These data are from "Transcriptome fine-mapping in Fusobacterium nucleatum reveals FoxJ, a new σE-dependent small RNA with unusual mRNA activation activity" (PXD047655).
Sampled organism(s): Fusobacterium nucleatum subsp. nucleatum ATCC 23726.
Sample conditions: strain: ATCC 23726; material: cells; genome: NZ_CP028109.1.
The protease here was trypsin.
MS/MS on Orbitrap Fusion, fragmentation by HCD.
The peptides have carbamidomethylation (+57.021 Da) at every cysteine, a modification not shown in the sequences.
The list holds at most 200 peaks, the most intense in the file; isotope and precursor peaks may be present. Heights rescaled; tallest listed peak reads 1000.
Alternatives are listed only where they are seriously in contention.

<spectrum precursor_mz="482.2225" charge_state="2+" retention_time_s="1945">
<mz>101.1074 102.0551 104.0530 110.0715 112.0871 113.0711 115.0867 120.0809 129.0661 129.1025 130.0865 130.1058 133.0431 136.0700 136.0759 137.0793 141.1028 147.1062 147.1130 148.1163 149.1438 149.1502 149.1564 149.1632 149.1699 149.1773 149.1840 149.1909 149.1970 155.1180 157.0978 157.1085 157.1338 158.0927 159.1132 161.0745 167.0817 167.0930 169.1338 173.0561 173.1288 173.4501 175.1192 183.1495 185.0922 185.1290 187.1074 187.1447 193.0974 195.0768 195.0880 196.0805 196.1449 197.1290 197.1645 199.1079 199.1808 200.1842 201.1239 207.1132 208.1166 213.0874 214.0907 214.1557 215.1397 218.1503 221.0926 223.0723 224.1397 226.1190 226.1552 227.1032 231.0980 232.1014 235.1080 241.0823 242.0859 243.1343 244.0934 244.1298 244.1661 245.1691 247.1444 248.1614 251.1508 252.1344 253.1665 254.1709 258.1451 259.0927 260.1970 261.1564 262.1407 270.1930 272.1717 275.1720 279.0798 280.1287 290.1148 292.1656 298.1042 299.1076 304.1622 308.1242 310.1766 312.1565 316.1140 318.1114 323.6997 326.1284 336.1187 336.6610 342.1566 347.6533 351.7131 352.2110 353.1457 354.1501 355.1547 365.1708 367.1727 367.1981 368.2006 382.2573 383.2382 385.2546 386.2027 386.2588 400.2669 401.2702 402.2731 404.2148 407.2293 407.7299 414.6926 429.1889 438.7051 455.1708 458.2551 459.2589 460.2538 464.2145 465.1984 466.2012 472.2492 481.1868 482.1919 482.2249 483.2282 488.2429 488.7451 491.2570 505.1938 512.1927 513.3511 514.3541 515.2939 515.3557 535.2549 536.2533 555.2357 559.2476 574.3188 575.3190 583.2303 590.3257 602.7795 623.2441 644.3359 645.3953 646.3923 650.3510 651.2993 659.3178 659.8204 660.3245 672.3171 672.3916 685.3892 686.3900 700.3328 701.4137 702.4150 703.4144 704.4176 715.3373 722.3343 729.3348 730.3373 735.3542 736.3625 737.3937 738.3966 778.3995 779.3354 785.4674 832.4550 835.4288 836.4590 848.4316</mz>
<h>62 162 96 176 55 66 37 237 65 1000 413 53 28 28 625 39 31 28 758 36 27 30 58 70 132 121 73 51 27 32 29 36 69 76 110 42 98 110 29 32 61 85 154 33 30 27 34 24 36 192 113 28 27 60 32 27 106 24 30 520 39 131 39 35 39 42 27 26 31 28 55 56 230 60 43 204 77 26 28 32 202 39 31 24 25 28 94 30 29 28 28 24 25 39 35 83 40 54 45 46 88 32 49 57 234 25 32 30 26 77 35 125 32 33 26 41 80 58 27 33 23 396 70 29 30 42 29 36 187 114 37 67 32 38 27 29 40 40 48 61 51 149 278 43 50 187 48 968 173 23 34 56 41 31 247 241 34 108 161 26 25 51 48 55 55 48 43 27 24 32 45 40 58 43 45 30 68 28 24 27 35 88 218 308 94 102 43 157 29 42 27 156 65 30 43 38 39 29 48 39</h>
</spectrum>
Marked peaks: {"129.1025": "y1-H2O", "482.2249": "p 2+", "147.1130": "y1", "207.1132": "a2", "130.0865": "y1-NH3", "120.0809": "imm. F", "110.0715": "imm. H", "102.0551": "imm. E", "535.2549": "y5", "729.3348": "y7", "336.6610": "y6 2+", "104.0530": "imm. M", "275.1720": "y3", "326.1284": "GHM internal", "672.3171": "y6", "404.2148": "y4", "101.1074": "imm. K", "130.1058": "y1-H2O isotope", "235.1080": "b2", "218.1503": "y2", "455.1708": "GHME internal", "438.7051": "y8 2+", "208.1166": "a2 isotope", "148.1163": "y1 isotope", "365.1708": "y7 2+", "342.1566": "FGH internal", "318.1114": "MEG internal", "201.1239": "y2-NH3", "730.3373": "y7 isotope", "386.2027": "y4-H2O", "429.1889": "b4", "258.1451": "y3-NH3", "536.2533": "y5 isotope"}
Candidates:
  SFGHMEGAK (high, 99%)
Modifications: none
Formula: C41H62N12O13S
Theoretical neutral mass: 962.4280 Da
Precursor error: +2.5 ppm
Explained intensity: 33%
Source protein: Isoprenyl transferase (uppS, Q8RE08)
Protein positions: 28-36